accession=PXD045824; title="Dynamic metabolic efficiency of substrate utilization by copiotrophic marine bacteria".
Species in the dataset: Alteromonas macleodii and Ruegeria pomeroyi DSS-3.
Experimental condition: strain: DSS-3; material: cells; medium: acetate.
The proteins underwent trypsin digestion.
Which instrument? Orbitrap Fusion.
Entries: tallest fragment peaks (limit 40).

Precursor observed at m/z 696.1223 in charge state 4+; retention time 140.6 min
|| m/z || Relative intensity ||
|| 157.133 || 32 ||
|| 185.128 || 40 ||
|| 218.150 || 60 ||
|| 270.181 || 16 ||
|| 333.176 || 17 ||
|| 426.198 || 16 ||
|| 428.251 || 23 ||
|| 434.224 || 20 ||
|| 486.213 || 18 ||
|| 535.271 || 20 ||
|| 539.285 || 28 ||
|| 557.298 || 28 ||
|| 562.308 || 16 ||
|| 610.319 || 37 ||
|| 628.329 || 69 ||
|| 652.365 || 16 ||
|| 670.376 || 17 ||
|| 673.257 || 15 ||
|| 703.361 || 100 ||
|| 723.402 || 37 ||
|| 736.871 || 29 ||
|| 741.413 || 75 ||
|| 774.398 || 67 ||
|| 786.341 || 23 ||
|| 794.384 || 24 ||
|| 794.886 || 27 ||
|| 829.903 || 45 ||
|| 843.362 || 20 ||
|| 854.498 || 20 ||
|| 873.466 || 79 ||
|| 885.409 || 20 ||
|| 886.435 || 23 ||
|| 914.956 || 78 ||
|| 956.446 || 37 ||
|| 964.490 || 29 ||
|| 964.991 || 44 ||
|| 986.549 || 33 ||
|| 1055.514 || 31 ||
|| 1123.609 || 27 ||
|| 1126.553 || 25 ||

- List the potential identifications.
  LAEATAALIVGLADGYEHIVAPATTDAK
Confidence: high

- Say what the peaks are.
  a2: 157.133
b2: 185.128
y2: 218.150
int IVG: 270.181
y3: 333.176
y4: 434.224
y5: 535.271
b6-18: 539.285
b6: 557.298
y11^2+: 562.308
b7: 628.329
y7: 703.361
b8-18: 723.402
y14^2+: 736.871
b8: 741.413
y8: 774.398
y15^2+: 794.384
y15^2+ iso1: 794.886
y16^2+: 829.903
b9: 854.498
y9: 873.466
y18^2+: 914.956
y19^2+: 964.490
y19^2+ iso1: 964.991
y10: 986.549
y11: 1123.609

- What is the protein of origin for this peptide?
  Electron transfer flavoprotein subunit alpha (etfA, Q5LVI2, Ruegeria pomeroyi), residues 69 to 96.

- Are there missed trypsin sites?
  No site was missed.

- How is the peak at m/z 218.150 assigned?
  The peak at m/z 218.150 is assigned to y2, which represents the last 2 residues (AK), charge 1+.

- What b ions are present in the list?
  b2, b6, b7, b8 and b9.